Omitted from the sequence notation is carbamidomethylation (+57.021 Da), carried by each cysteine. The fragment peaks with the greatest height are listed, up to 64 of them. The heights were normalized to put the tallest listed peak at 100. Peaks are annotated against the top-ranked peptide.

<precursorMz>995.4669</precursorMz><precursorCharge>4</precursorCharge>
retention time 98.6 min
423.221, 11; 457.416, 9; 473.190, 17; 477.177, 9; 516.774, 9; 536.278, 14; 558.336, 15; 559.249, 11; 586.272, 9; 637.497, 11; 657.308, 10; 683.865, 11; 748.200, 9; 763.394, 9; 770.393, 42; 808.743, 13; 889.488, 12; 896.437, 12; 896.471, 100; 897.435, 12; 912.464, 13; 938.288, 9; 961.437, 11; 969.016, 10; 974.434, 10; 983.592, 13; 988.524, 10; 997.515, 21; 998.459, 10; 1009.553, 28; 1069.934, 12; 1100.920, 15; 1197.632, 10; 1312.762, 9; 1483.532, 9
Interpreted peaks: 896.471 (y8+), 770.393 (b7+), 1009.553 (y9+), 473.190 (b4+), 912.464 (b9+), 586.272 (b5+)
Peptide: DIEDILAAAEAGEEENDEEGGWGLEDLVLPPELDTPK
Est. probability: 0.60

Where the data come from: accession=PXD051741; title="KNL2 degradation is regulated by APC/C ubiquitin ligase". The sample is from Arabidopsis thaliana. Sample details: extract: IgG bead affinity purification, in-gel tryptic digest. The sample was digested using trypsin. Data acquired on maXis.